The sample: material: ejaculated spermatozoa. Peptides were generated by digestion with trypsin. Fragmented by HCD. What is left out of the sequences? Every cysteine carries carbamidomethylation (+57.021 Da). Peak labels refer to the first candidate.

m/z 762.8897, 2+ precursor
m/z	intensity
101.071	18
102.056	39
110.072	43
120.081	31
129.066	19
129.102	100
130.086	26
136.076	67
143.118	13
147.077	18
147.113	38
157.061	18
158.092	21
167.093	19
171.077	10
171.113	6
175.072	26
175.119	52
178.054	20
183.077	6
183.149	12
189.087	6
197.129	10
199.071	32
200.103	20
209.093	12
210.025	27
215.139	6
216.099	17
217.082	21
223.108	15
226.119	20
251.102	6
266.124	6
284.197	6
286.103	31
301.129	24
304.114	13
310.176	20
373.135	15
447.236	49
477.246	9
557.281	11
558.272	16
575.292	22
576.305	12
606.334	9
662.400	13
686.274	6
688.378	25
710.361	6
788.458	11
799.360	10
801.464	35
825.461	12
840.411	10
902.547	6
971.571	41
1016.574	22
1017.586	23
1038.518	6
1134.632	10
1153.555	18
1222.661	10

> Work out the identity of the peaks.
- 147.113: y1
- 310.176: y2
- 447.236: y3
- 575.292: y4
- 688.378: y5
- 801.464: y6
- 971.571: y8
- 1134.632: y9
- 175.072: b2
- 304.114: b3
- 129.102: y1-H2O
- 130.086: y1-NH3
- 557.281: y4-H2O
- 558.272: y4-NH3
- 710.361: y12-H2O²⁺
- 157.061: b2-H2O
- 286.103: b3-H2O
- 373.135: b4-H2O
- 147.077: a2
- 284.197: int. GII
- 101.071: imm(Q)
- 102.056: imm(E)
- 110.072: imm(H)
- 136.076: imm(Y)

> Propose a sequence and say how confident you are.
SSESYGIIIQHYK (high)